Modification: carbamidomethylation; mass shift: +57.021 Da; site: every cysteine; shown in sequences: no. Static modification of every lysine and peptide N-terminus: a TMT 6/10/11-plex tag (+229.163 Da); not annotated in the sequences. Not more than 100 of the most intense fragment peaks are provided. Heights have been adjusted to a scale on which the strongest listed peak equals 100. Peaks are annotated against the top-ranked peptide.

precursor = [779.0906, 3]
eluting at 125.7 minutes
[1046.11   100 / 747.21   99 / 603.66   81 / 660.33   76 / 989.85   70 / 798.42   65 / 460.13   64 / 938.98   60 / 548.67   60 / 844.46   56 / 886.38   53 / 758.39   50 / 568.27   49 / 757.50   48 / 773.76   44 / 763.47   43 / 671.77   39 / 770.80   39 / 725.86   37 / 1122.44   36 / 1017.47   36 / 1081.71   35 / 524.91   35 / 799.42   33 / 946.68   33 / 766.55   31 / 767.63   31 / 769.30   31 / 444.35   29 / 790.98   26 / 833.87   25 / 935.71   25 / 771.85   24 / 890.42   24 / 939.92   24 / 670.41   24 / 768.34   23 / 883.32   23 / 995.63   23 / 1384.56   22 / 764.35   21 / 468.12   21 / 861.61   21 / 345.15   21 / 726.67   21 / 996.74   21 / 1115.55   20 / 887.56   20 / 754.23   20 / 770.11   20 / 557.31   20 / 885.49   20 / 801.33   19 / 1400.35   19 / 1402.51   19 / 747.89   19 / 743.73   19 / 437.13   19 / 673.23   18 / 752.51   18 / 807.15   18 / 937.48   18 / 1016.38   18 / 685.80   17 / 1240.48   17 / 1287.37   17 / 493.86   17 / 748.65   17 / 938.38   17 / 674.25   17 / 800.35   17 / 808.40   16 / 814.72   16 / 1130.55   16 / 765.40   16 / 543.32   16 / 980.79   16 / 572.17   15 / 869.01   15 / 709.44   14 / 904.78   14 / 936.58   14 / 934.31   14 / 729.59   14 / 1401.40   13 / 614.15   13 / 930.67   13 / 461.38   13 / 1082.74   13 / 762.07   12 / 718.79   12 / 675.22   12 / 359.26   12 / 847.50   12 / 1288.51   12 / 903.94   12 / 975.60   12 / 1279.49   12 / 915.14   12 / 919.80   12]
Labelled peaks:
* 444.35 = y(4)
* 670.41 = y(6) +LL
* 798.42 = y(7) +Q
* 935.71 = y(8) +H
* 524.91 = y(9)(2+) +L
* 725.86 = y(13)(2+)
* 938.98 = y(17)(2+)
* 460.13 = b(2) +DD
* 885.49 = b(6)
* 769.30 = b(12)(2+)
* 946.68 = b(15)(2+) +QLL
* 345.15 = y(3) or b(1)
* 557.31 = y(5) or b(3)
* 890.42 = b(14)(2+) or y(16)(2+)
* 799.42 = y(7) isotope
* 936.58 = y(8) isotope
Suggested sequence: DDPQSITADDLHQLLVVAR 99%
Mods: only the fixed ones; Chemical formula: C98[13C]4H168N27[15N]O34; Monoisotopic mass: 2334.2382 Da; Mass error: +5.0 ppm; Matched intensity: 20%; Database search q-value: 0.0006; Organism: Mus musculus; Measured neutral mass: 2334.250 Da

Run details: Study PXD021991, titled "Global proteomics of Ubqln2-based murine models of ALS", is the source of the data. Organisms in this study: Homo sapiens and Mus musculus. Sample conditions: material: hippocampus; tmt channels: Ubqln2 knockout and wild type littermates mixed; method: TMT10-plex SPS-MS3, Orbitrap Fusion; fraction: 2. Proteolysis was carried out with trypsin. MS/MS fragmentation: CID. The fragment scans are low resolution (about ±0.5 m/z).